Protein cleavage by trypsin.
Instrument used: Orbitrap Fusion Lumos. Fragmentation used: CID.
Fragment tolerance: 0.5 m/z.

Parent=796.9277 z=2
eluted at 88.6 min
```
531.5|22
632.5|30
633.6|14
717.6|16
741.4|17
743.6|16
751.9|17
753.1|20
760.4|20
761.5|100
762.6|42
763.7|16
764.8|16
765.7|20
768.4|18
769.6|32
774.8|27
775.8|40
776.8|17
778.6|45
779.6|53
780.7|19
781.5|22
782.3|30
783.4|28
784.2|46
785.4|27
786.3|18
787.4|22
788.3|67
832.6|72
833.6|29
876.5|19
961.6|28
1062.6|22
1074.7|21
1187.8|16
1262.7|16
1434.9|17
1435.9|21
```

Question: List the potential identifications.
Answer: [TMT6plex]-TSLWDELIGSSR, 0.99

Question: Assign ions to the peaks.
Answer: y_6 632.5 | y_7 +E 761.5 | y_8 +D 876.5 | y_9 +W 1062.6 | y_11 +SL 1262.7 | b_3 +[TMT6plex]-TSL 531.5 | b_4 +W 717.6 | b_5 +D 832.6 | b_6 +E 961.6 | b_7 +L 1074.7 | b_8 +I 1187.8 | y_7-H2O 743.6 | prec-H2O(2+) 788.3 | y_6 iso1 633.6 | y_7 iso1 762.6 | b_5 iso1 833.6

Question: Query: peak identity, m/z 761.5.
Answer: m/z 761.5 is due to y_7, that is, the last 7 residues (ELIGSSR), charge 1+.

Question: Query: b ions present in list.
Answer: b3, b4, b5, b6, b7 and b8.

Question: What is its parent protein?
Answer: ATPase (SEA0032, Q8GIU0), residues 109 to 120.

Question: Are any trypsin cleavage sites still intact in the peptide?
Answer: Missed sites: 0.